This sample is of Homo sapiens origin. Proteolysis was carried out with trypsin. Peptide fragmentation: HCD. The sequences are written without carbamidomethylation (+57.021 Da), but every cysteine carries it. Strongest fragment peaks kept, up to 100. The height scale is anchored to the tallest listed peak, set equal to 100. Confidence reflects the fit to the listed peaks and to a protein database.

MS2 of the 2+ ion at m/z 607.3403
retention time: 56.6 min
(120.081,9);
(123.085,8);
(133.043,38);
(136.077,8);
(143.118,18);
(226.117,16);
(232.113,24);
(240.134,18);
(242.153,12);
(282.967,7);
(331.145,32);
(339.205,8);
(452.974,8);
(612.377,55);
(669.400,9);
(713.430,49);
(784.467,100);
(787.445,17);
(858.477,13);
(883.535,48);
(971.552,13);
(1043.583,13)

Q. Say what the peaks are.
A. 133.04: Imm-C(cam) | 143.12: a2 | 331.15: b3 | 612.38: y5 | 713.43: y6 | 784.47: y7 | 883.54: y8 | 1043.58: y9

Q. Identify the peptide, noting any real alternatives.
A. GLCVATPVQLR
How sure: 0.99

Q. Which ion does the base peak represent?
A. m/z 784.467 = y7; the last 7 residues (ATPVQLR), charge 1+.

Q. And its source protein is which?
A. Complement C4-A (C4A, P0C0L4), residues 818 to 828; number of other genes with the same peptide: 1.

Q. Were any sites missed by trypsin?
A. No.